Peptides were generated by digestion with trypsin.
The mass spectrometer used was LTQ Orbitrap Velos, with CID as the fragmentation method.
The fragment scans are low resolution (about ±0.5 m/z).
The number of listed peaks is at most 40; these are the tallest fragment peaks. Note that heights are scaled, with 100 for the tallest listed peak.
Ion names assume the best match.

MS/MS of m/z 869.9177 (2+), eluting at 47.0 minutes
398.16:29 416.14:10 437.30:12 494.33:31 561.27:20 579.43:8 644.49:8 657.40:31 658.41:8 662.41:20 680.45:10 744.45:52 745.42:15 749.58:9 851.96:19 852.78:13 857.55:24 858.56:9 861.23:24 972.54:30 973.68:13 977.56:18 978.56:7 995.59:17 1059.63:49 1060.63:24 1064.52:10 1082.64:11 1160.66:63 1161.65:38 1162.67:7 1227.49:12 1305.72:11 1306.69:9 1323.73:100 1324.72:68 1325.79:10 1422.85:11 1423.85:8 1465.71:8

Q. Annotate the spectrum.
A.
- 1323.73: y11
- 1324.72: y11 M+1
- 1160.66: y10
- 744.45: y6
- 1059.63: y9
- 1161.65: y10 M+1
- 494.33: y4
- 657.40: y5
- 972.54: y8
- 398.16: b5-18
- 861.23: precursor-18^2
- 1060.63: y9 M+1
- 857.55: y7
- 561.27: b6-18
- 662.41: b7-18
- 977.56: b10-18
- 995.59: b10
- 745.42: y6 M+1
- 973.68: y8 M+1
- 437.30: y3
- 1422.85: y12
- 1082.64: b11
- 1305.72: y11-18
- 680.45: b7
- 1064.52: b11-18
- 858.56: y7 M+1
- 579.43: b6
- 1423.85: y12 M+1
- 658.41: y5 M+1
- 1465.71: b14

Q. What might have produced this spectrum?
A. {"SGATVYTSDLSYGYVR": "99%"}

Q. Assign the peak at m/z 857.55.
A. m/z: 857.55 | Ion: y7 | Description: the last 7 residues (LSYGYVR), charge 1+

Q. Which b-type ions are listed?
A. b6, b7, b10, b11 and b14.

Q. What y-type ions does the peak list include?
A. y3, y4, y5, y6, y7, y8, y9, y10, y11 and y12.